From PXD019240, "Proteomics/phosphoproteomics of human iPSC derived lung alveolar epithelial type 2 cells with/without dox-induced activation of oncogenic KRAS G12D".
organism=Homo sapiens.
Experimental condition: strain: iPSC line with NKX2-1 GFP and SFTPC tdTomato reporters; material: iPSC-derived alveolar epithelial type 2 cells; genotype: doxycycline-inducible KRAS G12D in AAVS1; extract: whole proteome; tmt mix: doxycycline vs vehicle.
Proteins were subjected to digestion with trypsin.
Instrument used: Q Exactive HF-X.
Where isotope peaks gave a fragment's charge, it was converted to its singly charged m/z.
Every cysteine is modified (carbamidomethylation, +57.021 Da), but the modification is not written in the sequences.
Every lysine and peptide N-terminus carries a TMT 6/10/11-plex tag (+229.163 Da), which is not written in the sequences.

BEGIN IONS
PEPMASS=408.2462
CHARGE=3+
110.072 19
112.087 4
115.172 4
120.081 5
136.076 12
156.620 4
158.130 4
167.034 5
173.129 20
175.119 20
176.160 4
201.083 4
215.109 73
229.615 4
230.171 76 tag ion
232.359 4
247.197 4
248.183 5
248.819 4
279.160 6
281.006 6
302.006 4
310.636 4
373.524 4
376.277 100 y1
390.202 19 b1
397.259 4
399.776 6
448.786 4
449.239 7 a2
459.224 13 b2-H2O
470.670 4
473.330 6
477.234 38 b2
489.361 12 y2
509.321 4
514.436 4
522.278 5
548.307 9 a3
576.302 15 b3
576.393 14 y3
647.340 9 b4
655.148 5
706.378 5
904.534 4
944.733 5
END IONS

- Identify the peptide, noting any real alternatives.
  CSVASIK
Estimated probability: 0.99

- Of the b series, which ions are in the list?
  b1, b2, b3 and b4.

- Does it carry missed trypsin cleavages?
  No.

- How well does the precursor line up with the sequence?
  Error +0.9 ppm vs. calculated m/z 408.2458.